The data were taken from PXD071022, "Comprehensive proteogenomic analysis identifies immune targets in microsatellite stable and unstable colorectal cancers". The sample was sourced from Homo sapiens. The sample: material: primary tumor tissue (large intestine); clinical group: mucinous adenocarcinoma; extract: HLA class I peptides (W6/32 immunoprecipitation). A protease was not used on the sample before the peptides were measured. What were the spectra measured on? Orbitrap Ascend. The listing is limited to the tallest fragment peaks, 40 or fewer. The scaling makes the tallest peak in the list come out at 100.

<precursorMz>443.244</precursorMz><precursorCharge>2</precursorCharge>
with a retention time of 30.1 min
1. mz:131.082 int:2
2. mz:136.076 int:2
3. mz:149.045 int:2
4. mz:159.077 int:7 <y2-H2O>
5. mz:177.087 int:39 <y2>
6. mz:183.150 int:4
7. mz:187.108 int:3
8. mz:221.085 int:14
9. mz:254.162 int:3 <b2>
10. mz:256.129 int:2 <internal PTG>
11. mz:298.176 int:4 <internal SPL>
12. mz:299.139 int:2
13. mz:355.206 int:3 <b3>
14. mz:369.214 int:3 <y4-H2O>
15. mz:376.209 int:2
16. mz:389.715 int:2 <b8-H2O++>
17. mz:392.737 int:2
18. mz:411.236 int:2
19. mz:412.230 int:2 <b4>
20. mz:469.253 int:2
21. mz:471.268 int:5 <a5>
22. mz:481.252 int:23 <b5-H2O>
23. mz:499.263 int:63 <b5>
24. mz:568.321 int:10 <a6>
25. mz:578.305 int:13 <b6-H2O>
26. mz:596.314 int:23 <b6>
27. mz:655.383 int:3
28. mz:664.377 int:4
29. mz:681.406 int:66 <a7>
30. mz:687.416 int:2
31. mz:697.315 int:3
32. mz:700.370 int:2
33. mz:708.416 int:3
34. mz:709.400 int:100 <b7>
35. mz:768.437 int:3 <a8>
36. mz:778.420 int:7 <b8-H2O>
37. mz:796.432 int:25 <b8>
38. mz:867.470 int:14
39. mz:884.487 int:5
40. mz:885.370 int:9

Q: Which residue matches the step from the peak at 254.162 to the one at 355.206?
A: Difference 101.044, in line with threonine (T) (residue mass 101.048).

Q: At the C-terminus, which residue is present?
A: Alanine, written A.

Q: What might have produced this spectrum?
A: RPTGSPLSA [99%]

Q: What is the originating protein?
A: Tensin-3 (TNS3, Q68CZ2), residues 965 to 973.

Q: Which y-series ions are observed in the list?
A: y2.

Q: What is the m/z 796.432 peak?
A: Identity of m/z 796.432: b8 - the first 8 residues (RPTGSPLS), charge 1+.

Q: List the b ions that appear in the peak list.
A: b2, b3, b4, b5, b6, b7 and b8.